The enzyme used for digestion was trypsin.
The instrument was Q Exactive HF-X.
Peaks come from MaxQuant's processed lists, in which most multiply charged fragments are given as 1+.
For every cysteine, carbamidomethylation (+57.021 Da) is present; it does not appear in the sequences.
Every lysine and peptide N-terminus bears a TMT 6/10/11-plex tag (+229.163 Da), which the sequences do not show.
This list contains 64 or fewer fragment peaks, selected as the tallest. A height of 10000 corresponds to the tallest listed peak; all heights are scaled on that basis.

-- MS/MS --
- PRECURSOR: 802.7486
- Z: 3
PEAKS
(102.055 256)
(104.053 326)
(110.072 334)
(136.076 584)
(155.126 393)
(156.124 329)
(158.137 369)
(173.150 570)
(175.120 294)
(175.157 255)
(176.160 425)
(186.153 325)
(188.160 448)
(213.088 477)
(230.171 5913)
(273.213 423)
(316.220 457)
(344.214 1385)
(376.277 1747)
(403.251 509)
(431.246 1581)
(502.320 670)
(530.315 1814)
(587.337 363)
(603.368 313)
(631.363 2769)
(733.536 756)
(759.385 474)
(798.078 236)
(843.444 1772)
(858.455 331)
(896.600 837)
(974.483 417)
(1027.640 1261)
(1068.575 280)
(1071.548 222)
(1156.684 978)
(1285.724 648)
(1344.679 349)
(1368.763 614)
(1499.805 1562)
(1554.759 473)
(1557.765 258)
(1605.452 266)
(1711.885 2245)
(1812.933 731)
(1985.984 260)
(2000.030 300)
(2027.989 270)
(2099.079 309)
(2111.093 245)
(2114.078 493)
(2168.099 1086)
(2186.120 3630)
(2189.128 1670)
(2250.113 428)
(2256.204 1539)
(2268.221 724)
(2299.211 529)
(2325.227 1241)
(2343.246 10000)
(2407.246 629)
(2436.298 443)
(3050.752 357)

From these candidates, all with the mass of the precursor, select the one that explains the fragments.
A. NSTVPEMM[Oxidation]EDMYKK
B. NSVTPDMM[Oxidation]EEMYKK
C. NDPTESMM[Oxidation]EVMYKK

NSVTPDMM[Oxidation]EEMYKK, option B.

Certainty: good
Fragment matches:
376.277,y1 +K
733.536,y2 +K
896.600,y3 +Y
1027.640,y4 +M
1156.684,y5 +E
1285.724,y6 +E
344.214,b1 +N
431.246,b2 +S
530.315,b3 +V
631.363,b4 +T
843.444,b6 +PD
974.483,b7 +M
1368.763,y7-CH4SO
1499.805,y8-CH4SO
1711.885,y10-CH4SO
1812.933,y11-CH4SO
316.220,a1
403.251,a2
502.320,a3
603.368,a4
102.055,E immonium
104.053,M immonium
136.076,Y immonium
230.171,whole tag